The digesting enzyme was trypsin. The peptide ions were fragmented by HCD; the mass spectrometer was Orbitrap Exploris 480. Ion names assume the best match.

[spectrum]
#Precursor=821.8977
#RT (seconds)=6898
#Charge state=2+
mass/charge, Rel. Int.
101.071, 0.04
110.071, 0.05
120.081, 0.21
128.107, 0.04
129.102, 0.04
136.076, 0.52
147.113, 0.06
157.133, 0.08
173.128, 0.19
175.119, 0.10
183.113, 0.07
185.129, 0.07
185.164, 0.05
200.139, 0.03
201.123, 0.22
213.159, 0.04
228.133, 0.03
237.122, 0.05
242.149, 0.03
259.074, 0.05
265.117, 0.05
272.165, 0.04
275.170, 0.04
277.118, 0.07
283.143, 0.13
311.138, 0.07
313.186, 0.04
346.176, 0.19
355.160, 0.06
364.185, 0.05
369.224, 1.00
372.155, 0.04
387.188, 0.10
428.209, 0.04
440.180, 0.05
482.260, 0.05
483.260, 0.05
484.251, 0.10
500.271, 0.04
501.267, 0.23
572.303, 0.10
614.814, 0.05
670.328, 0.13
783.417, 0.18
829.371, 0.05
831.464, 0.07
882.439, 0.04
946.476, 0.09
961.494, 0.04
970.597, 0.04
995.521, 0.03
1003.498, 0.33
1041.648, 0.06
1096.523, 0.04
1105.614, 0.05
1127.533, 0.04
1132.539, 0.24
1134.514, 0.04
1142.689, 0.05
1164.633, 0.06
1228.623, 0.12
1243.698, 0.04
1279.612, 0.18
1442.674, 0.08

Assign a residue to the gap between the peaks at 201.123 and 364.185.
The gap amounts to 163.062; the matching residue is tyrosine (Y) at residue mass 163.063.

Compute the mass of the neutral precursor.
1641.781 Da, which is the difference m/z − 1.00728 multiplied by 2.

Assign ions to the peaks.
120.081 [imm(F)], 136.076 [imm(Y)], 173.128 [a2], 175.119 [y1], 183.113 [b2-H2O], 201.123 [b2], 237.122 [TY-CO internal], 265.117 [TY internal], 277.118 [FE internal], 283.143 [YF-CO internal], 311.138 [YF internal], 346.176 [b3-H2O], 364.185 [b3], 369.224 [y3], 440.180 [YFE internal], 484.251 [y4], 670.328 [y5], 783.417 [y6], 946.476 [y7], 1003.498 [y8], 1132.539 [y9], 1279.612 [y10], 1442.674 [y11]

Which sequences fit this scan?
VTYFEGYLWDPPR, probability 99%

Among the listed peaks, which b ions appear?
b2 and b3.

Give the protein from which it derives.
Pfk family kinase (RL0143, Q1MN20, Rhizobium johnstonii), residues 152 to 164; it is shared, with other genes numbering 16.

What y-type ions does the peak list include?
y1, y3, y4, y5, y6, y7, y8, y9, y10 and y11.